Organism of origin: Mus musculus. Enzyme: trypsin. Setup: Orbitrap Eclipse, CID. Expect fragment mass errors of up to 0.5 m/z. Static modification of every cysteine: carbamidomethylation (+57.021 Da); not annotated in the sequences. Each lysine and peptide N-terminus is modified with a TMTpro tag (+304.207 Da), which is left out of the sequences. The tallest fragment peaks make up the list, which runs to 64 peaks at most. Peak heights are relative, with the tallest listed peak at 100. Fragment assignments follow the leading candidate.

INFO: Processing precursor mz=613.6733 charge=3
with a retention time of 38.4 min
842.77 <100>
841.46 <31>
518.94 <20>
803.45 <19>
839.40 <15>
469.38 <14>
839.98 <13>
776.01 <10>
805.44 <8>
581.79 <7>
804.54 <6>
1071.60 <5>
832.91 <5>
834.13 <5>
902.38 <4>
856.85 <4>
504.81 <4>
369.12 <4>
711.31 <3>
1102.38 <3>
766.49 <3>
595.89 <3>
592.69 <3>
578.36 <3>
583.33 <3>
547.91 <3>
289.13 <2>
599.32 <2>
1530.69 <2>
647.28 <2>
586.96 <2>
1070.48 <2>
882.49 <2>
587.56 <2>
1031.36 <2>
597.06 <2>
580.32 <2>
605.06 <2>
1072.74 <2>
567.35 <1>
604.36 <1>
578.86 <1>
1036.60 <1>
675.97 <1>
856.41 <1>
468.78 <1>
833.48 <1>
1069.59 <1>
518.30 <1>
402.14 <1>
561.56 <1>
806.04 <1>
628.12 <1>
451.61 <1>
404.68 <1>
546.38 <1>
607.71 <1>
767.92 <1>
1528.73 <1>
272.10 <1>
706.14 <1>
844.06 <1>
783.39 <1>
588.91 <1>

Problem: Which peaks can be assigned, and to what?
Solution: y3 = 289.13 | y8 = 803.45 | y9 = 902.38 | y11 = 1102.38 | b1++ = 369.12 | b3++ = 469.38 | b4++ = 518.94 | b6++ = 647.28 | b8++ = 711.31 | b9++ = 776.01 | b11++ = 832.91

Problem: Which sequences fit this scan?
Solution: KAEVPCGAEGGR
Probability correct: 99%